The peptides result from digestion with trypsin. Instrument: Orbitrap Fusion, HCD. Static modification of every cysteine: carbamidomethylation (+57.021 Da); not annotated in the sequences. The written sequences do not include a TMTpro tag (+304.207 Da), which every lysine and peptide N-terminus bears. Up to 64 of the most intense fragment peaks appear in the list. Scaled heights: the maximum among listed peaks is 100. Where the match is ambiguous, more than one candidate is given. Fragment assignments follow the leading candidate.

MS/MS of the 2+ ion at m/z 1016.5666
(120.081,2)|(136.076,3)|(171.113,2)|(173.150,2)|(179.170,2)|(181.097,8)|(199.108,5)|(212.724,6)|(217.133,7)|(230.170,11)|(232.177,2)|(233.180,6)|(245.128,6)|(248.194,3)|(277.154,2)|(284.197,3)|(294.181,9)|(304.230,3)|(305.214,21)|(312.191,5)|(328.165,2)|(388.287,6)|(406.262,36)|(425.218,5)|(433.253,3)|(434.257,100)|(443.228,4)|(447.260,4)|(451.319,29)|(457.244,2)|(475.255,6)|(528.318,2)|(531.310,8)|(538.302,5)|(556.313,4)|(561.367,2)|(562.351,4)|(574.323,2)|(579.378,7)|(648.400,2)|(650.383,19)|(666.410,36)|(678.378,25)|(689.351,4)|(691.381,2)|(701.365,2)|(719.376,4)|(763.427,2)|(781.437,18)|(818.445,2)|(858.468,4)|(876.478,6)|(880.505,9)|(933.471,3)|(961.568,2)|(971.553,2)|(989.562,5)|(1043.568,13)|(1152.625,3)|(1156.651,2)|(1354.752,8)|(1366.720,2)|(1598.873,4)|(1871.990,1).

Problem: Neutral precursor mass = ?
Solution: 2031.119 Da, the result of (m/z minus 1.00728) times 2.

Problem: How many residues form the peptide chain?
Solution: The peptide has 12 residues.

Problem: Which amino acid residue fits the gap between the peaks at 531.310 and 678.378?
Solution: A gap of 147.068 fits phenylalanine (F), residue mass 147.068.

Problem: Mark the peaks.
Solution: 451.319 [y1 +K], 579.378 [y2 +Q], 666.410 [y3 +S], 781.437 [y4 +D], 880.505 [y5 +V], 1043.568 [y6 +Y], 1156.651 [y7 +I], 1354.752 [y9 +PT], 1598.873 [y11 +PF], 434.257 [b1 +E], 531.310 [b2 +P], 678.378 [b3 +F], 876.478 [b5 +PT], 989.562 [b6 +I], 1152.625 [b7 +Y], 1366.720 [b9 +VD], 561.367 [y2-H2O], 562.351 [y2-NH3], 648.400 [y3-H2O], 763.427 [y4-H2O], 858.468 [b5-H2O], 971.553 [b6-H2O], 406.262 [a1], 650.383 [a3], 961.568 [a6], 171.113 [PT-CO internal], 181.097 [PT-H2O internal], 199.108 [PT internal], 217.133 [PF-CO internal], 245.128 [PF internal], 277.154 [IY internal], 294.181 [PTI-H2O internal], 312.191 [PTI internal], 443.228 [PFPT internal], 475.255 [PTIY internal], 556.313 [PFPTI internal], 574.323 [PTIYV internal], 689.351 [PTIYVD internal], 719.376 [PFPTIY internal], 120.081 [immonium F], 136.076 [immonium Y], 305.214 [tag ion]

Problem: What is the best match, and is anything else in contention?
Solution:
#1 EPFPTIYVDSQK, probability 0.99

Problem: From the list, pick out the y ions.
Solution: y1, y2, y3, y4, y5, y6, y7, y9 and y11.

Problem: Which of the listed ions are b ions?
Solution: b1, b2, b3, b5, b6, b7 and b9.

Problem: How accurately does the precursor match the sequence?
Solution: The calculated m/z equals 1016.5660; accordingly, the error equals +0.6 ppm.